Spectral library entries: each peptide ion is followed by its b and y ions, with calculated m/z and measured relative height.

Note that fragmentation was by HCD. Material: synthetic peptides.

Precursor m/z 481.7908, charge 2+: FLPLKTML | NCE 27
132.102 5 y(1)
261.160 18 b(2)
263.142 1 y(2)
351.715 100 y(6)++
358.213 1 b(3)
364.190 1 y(3)
408.257 2 y(7)++
492.285 14 y(4)
605.369 9 y(5)
700.439 1 b(6)
702.422 77 y(6)
815.506 1 y(7)
831.480 1 b(7)

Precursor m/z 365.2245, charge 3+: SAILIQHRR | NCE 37
159.076 24 b(2)
175.119 100 y(1)
234.643 5 y(3)++
298.672 5 y(4)++
331.220 2 y(2)
355.214 25 y(5)++
411.756 51 y(6)++
460.277 2 b(8)++
468.299 26 y(7)++
503.817 4 y(8)++
596.338 8 y(4)
709.422 5 y(5)
822.506 3 y(6)

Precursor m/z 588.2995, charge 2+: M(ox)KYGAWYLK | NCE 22
260.197 16 y(2)
276.138 64 b(2)
423.260 10 y(3)
439.201 27 b(3)
458.705 8 b(7)++
496.222 3 b(4)
514.782 8 y(8)++
515.247 6 b(8)++
567.260 6 b(5)
609.340 10 y(4)
680.377 6 y(5)
737.398 52 y(6)
753.339 8 b(6)
900.461 100 y(7)
916.402 20 b(7)
1028.556 8 y(8)
1029.486 26 b(8)

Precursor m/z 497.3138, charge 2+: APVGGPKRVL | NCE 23
169.097 24 b(2)
268.166 13 b(3)
325.187 10 b(4)
363.735 18 y(7)++
382.232 5 b(8)++
387.271 5 y(3)
413.269 33 y(8)++
431.767 14 b(9)++
461.795 100 y(9)++
607.356 3 b(7)
612.419 11 y(5)
669.441 16 y(6)
726.462 56 y(7)
825.531 41 y(8)

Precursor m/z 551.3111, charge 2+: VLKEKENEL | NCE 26
132.102 5 y(1)
213.160 33 b(2)
261.145 3 y(2)
341.255 4 b(3)
375.187 3 y(3)
421.243 3 b(7)++
445.235 92 y(7)++
470.297 6 b(4)
485.764 53 b(8)++
501.777 57 y(8)++
504.230 2 y(4)
598.392 4 b(5)
632.325 11 y(5)
727.435 4 b(6)
761.368 38 y(6)
841.478 6 b(7)
889.463 100 y(7)
970.520 6 b(8)
1002.547 10 y(8)

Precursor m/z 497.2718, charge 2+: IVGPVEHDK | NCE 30
147.113 12 y(1)
213.160 30 b(2)
262.140 3 y(2)
270.181 5 b(3)
362.685 13 y(6)++
391.196 33 y(7)++
399.199 10 y(3)
440.730 10 y(8)++
528.241 7 y(4)
627.310 5 y(5)
724.362 14 y(6)
781.384 100 y(7)
880.452 13 y(8)

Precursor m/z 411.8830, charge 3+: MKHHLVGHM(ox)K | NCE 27
147.113 5 y(1)
260.143 19 b(2)
267.634 4 b(4)++
294.148 35 y(2)
294.152 35 y(5)++
324.176 27 b(5)++
350.694 9 y(6)++
373.710 15 b(6)++
397.202 4 b(3)
402.221 3 b(7)++
419.224 39 y(7)++
431.207 13 y(3)
470.750 19 b(8)++
487.753 100 y(8)++
488.229 64 y(4)
534.261 14 b(4)
551.801 56 y(9)++
587.297 36 y(5)
700.381 17 y(6)
837.440 15 y(7)

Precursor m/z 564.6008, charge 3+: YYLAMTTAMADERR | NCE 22
166.114 1 y(2)++
175.119 1 y(1)
230.635 1 y(3)++
327.134 24 b(2)
331.220 1 y(2)
389.187 1 y(6)++
424.706 1 y(7)++
440.218 4 b(3)
460.263 1 y(3)
475.230 2 y(8)++
511.255 2 b(4)
525.753 5 y(9)++
591.274 15 y(10)++
626.792 41 y(11)++
642.296 1 b(5)
683.334 100 y(12)++
764.866 14 y(13)++
915.428 2 b(8)

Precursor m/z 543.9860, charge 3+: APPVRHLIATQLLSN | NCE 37
133.061 59 y(1)
169.097 38 b(2)
220.093 34 y(2)
266.150 3 b(3)
333.177 3 y(3)
386.235 37 b(7)++
442.777 60 b(8)++
478.295 66 b(9)++
521.319 7 b(5)
528.819 54 b(10)++
592.849 100 b(11)++
649.391 31 b(12)++
658.378 10 b(6)
771.462 17 b(7)
884.547 22 b(8)
955.584 15 b(9)
972.572 3 y(9)
1056.631 13 b(10)
1184.690 12 b(11)
1297.774 3 b(12)

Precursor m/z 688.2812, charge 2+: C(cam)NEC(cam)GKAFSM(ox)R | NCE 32
175.119 37 y(1)
275.081 96 b(2)
404.123 96 b(3)
409.186 40 y(3)
486.723 28 y(8)++
551.244 19 y(9)++
556.255 47 y(4)
564.154 20 b(4)
608.266 22 y(10)++
621.176 10 b(5)
627.292 100 y(5)
749.271 13 b(6)
812.408 62 y(7)
820.308 20 b(7)
967.376 18 b(8)
972.439 61 y(8)
1101.482 38 y(9)